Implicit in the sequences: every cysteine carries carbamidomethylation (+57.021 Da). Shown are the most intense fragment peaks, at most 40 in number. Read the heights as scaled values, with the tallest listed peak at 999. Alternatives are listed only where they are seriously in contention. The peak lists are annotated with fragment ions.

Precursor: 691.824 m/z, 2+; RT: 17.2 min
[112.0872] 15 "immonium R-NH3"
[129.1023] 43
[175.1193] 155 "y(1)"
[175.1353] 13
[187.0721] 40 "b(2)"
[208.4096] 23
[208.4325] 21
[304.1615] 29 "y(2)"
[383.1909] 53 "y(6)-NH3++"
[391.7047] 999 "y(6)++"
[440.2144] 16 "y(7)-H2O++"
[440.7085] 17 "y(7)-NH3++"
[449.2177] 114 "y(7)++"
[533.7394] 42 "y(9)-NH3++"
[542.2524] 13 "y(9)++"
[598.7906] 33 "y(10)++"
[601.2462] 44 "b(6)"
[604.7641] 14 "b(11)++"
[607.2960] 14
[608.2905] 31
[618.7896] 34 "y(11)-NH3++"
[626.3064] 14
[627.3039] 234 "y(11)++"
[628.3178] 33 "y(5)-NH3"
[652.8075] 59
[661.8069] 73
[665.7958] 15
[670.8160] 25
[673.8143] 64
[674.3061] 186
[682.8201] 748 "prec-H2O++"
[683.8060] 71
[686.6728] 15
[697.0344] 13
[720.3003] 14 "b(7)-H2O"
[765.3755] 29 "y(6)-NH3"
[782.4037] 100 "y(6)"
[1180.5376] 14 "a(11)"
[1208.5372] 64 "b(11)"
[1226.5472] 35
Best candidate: EGLGEDHANRER
Match confidence: 0.50
Other candidates: EGIGEDHANRER - 0.50

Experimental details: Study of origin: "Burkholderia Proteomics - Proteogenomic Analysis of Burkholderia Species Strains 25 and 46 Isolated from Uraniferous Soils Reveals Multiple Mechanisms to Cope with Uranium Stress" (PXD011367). organism=Burkholderia sp. H5.7(2011). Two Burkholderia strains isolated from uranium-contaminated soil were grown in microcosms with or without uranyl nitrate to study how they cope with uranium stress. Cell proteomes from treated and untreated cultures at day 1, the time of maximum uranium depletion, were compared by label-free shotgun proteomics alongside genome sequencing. Sample details: strain: SRS-46; genome: SAMN08567954; material: cells; treatment: untreated (no uranium); dose: 0 µM uranium; time: 1 day; medium: 4 M medium with 0.04% yeast extract. Protein cleavage by trypsin. Run on Q Exactive.